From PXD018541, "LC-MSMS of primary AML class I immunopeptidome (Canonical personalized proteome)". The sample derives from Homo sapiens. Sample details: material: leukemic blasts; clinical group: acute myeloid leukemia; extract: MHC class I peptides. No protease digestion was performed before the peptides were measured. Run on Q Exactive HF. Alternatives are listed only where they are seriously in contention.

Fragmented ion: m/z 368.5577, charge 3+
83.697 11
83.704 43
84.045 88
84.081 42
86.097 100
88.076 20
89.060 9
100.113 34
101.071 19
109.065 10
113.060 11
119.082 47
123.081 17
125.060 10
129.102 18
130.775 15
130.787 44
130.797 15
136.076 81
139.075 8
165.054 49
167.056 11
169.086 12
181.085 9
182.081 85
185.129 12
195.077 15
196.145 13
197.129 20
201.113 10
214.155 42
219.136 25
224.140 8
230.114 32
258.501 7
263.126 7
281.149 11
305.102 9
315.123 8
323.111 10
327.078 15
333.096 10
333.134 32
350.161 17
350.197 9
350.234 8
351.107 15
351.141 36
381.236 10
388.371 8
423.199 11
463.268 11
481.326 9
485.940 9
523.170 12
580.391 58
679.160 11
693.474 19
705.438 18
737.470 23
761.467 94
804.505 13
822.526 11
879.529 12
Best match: TQIPRKVVY
Conf.: 98%
PTMs: none; Formula: C51H86N14O13; Theoretical neutral mass: 1102.6499 Da; Backbone bonds with an ion: 4 of 8; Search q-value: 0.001; Precursor neutral mass: 1102.651 Da
Peak assignments: imm Q-NH3 = 84.045, imm K-NH3 = 84.081, imm L/I = 86.097, imm Q = 101.071, imm Y = 136.076, y1 = 182.081, b2 = 230.114, y2 = 281.149, y6++ = 381.236, internal PRKV = 481.326, internal PRKVV = 580.391, y6 = 761.467